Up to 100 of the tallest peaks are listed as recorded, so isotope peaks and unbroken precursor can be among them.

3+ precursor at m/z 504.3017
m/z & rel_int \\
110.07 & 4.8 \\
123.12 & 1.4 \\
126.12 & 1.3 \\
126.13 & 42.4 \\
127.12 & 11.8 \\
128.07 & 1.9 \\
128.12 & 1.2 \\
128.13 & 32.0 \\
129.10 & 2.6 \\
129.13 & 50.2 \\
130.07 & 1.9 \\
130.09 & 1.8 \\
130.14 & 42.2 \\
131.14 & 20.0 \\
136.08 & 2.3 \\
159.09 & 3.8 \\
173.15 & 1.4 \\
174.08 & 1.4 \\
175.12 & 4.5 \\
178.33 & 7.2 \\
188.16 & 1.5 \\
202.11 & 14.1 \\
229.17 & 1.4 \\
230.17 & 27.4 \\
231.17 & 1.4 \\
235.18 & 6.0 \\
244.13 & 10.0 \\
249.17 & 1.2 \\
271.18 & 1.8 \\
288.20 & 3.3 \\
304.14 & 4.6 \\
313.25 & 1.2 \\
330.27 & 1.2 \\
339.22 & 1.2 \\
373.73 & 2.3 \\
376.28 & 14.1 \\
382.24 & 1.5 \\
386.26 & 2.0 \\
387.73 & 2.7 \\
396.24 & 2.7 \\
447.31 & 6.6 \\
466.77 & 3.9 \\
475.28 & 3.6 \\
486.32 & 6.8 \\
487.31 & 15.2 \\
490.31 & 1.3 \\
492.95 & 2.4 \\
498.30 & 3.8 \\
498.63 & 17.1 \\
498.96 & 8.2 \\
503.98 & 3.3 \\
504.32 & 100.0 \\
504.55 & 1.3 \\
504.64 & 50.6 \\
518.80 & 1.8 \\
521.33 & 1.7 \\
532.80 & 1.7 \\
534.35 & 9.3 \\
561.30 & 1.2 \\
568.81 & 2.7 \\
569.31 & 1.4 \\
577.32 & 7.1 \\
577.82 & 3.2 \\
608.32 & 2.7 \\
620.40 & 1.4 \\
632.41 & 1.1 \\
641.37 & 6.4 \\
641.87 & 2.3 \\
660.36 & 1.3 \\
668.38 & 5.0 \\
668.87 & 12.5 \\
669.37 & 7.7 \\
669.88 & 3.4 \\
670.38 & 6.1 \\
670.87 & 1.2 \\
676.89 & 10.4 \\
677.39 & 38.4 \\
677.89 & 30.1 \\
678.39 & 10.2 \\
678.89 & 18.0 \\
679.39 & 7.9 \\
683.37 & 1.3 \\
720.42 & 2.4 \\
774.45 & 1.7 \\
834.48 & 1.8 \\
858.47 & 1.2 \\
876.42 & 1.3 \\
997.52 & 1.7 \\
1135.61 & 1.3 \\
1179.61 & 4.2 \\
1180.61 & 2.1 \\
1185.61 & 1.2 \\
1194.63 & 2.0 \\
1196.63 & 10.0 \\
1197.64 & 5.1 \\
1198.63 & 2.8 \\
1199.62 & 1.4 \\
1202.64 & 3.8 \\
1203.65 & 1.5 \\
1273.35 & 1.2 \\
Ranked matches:
1. RK[+229.1629]YNWSAK[+229.1629] (prob. 0.99)
Mods: a TMT 6/10/11-plex tag on K2 and a TMT 6/10/11-plex tag on K8
Theoretical neutral mass: 1509.8822 Da
Precursor error: +0.7 ppm
Backbone bonds with an ion: 6 of 7
From protein: Large ribosomal subunit protein eL37 (RPL37, P61927)
Location: 45-52
Taxon: Homo sapiens
Residues the ladder does not order: R1-K2
Matched peaks: 126.12 [reporter ion] | 126.13 [reporter ion] | 127.12 [reporter ion] | 128.12 [reporter ion] | 128.13 [reporter ion] | 129.13 [reporter ion] | 130.14 [reporter ion] | 131.14 [reporter ion] | 136.08 [imm(Y)] | 159.09 [imm(W)] | 230.17 [whole tag] | 231.17 [whole tag M+1] | 249.17 [b2-NH3²⁺] | 339.22 [b3²⁺] | 376.28 [y1] | 387.73 [b4-NH3²⁺] | 396.24 [b4²⁺] | 447.31 [y2] | 498.30 [prec-H2O³⁺] | 498.63 [prec-NH3³⁺] | 498.96 [prec-NH3³⁺ M+1] | 532.80 [b6²⁺] | 534.35 [y3] | 720.42 [y4] | 774.45 [b4-NH3] | 834.48 [y5] | 997.52 [y6] | 1135.61 [b7]

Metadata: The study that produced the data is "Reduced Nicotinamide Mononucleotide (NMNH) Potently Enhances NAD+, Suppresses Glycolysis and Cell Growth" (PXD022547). Source organism: Homo sapiens. Experimental condition: material: cultured cells. Proteins were cut into peptides with trypsin. Setup: Orbitrap Fusion Lumos, HCD.